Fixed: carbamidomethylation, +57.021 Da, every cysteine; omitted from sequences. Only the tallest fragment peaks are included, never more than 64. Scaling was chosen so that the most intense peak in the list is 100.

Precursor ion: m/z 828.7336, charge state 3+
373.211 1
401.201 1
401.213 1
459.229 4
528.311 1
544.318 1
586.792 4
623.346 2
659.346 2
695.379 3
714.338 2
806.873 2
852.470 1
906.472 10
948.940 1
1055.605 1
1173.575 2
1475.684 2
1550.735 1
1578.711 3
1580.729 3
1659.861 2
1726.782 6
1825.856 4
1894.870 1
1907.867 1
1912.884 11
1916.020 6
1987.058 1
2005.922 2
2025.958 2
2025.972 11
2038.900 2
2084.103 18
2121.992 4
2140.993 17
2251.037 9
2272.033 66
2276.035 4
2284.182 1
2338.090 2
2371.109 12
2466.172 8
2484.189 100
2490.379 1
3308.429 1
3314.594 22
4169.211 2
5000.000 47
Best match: LVM[Oxidation]DLAVNHTSDEHPWFIESK
How sure: confident, 99%
Elemental formula: C111H166N28O35S
Share of listed intensity explained: 55%
Peak labels:
623.346 y5
906.472 y7
586.792 y9^2
1475.684 y12
806.873 y13^2
1726.782 y14
1825.856 y15
948.940 y16^2
2272.033 y19
2371.109 y20
659.346 b6
1578.711 b14
2121.992 b18
2251.037 b19
2338.090 b20
1550.735 a14
2484.189 parent

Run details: Taxonomy: Adineta vaga. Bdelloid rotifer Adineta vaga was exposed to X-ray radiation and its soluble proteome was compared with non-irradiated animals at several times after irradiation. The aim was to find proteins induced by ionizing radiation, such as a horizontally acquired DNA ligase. Sample details: material: whole animal soluble protein extract. Digestion enzyme: trypsin. The mass spectrometer used for acquisition was timsTOF Pro.